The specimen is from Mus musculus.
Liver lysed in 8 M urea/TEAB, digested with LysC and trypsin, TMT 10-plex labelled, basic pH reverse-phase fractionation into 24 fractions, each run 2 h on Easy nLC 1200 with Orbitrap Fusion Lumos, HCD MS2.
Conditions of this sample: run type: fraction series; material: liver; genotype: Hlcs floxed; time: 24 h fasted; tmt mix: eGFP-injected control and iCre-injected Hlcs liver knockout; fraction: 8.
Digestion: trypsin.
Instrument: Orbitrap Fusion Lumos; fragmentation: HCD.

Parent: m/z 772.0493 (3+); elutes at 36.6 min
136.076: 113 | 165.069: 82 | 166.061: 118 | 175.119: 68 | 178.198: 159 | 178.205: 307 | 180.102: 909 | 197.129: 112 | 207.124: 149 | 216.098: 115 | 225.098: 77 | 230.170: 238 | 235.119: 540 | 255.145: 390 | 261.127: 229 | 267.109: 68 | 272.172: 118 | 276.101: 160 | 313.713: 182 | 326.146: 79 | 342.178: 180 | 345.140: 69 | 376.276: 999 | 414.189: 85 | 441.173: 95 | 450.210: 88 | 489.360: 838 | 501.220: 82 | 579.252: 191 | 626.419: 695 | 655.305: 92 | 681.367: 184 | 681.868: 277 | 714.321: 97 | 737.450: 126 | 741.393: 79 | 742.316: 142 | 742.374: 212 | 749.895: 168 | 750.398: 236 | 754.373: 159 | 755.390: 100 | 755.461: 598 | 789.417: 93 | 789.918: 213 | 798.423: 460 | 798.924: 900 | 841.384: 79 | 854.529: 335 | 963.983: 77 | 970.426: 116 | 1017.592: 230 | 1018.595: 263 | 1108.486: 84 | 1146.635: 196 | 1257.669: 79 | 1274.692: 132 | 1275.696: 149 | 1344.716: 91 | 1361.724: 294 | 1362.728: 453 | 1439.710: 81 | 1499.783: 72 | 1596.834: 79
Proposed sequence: IM[Oxidation]QNTDPHSQEYVEHLK[TMT6plex]
Assignment confidence: very high, 99%
Formula: C97[13C]4H157N26[15N]O33S
Calculated monoisotopic mass: 2313.1262 Da
Precursor error: -0.1 ppm
From protein: Eukaryotic translation initiation factor 3 subunit C (Eif3c, Q8R1B4)
Organism: Mus musculus
Neutral mass: 2313.126 Da
Order not shown by the fragments: I1-M2, Q3-D6
Peak assignments: Y immonium = 136.076, b2-CH4SO = 197.129, int PH-CO = 207.124, int NT = 216.098, int HS = 225.098, cleaved tag = 230.170, int PH = 235.119, b2 = 261.127, int EH = 267.109, int M[Oxidation]Q = 276.101, y3++ = 313.713, int SQE = 345.140, y1 = 376.276, int PHSQ = 450.210, y2 = 489.360, int PHSQE = 579.252, y3 = 626.419, b6-CH4SO = 655.305, y9++ = 681.367, y9++ iso1 = 681.868, y4-H2O = 737.450, int PHSQEY = 742.316, y10++ = 749.895, y10++ iso1 = 750.398, y4 = 755.461, y11-H2O++ = 789.417, y11++ = 798.423, y5 = 854.529, y6 = 1017.592, y6 iso1 = 1018.595, y7 = 1146.635, y8-NH3 = 1257.669, y8 = 1274.692, y8 iso1 = 1275.696, y9 = 1361.724, y9 iso1 = 1362.728